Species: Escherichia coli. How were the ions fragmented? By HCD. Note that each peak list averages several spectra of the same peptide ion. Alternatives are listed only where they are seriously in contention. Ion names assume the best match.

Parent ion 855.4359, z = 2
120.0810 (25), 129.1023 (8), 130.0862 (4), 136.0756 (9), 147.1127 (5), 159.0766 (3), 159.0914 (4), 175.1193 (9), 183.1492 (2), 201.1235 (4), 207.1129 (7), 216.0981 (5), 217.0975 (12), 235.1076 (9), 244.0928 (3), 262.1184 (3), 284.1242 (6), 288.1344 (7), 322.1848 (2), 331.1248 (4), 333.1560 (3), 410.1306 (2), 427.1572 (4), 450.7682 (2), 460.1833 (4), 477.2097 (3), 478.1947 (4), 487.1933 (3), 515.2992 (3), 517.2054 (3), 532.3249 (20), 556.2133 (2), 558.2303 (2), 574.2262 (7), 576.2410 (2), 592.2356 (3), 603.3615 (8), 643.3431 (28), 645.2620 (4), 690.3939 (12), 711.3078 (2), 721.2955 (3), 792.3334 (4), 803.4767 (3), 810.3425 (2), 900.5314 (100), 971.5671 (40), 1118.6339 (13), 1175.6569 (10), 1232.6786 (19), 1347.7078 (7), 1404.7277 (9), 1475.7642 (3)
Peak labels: 900.5314 is y8; 971.5671 is y9; 120.0810 is imm(F); 532.3249 is y4; 1232.6786 is y12; 1118.6339 is y10; 690.3939 is y6; 217.0975 is b2-H2O; 1175.6569 is y11; 1404.7277 is y14; 235.1076 is b2; 175.1193 is y1; 603.3615 is y5; 574.2262 is b7-H2O; 207.1129 is a2; 288.1344 is b3-H2O; 1347.7078 is y13; 216.0981 is internal-SAG; 478.1947 is b5; 460.1833 is b5-H2O; 792.3334 is b9-H2O; 201.1235 is internal-LS; 331.1248 is internal-SAGD; 803.4767 is y7; 1475.7642 is y15; 515.2992 is y4-NH3; 244.0928 is internal-AGD; 517.2054 is b6-H2O; 159.0766 is internal-SA; 262.1184 is internal-GGF; 333.1560 is internal-GGFA; 721.2955 is b8-H2O; 592.2356 is b7; 810.3425 is b9; 322.1848 is y2; 450.7682 is y8^2+
Rank 1: FSAGDGGFAPLSAPLFR, 0.99
Theoretical neutral mass: 1708.8573 Da
Intensity explained: 81%
Bond coverage: 14 of 16
Residues the ladder does not order: F1-S2, P14-L15